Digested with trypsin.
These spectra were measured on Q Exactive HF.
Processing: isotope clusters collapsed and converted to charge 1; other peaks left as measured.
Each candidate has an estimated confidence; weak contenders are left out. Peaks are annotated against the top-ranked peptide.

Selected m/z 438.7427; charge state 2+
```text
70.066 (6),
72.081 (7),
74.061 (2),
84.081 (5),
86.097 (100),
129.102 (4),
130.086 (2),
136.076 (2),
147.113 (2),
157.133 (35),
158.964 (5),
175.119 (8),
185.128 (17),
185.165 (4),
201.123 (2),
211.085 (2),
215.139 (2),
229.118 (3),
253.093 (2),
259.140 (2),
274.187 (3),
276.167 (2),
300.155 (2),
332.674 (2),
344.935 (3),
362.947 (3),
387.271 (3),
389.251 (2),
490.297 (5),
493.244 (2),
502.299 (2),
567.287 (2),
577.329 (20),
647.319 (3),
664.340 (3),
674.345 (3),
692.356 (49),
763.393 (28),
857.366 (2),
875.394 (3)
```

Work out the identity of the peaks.
y1+ +R: 175.119
y2+ +T: 276.167
y3+ +I: 389.251
y4+ +T: 490.297
y5+ +S: 577.329
y6+ +D: 692.356
y7+ +A: 763.393
b2+ +LA: 185.128
b3+ +D: 300.155
y2-NH3+: 259.140
y6-H2O+: 674.345
a2+: 157.133
internal TI: 215.139
immonium T: 74.061
immonium L/I: 86.097

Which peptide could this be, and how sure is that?
  LADSTITR | high

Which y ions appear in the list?
y1, y2, y3, y4, y5, y6 and y7.

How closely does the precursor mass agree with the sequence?
Error in ppm: -0.5 (calculated m/z 438.7429).

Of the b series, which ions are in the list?
b2 and b3.

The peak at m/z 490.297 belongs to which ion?
The m/z 490.297 peak is y4+, meaning the last 4 residues (TITR), charge 1+.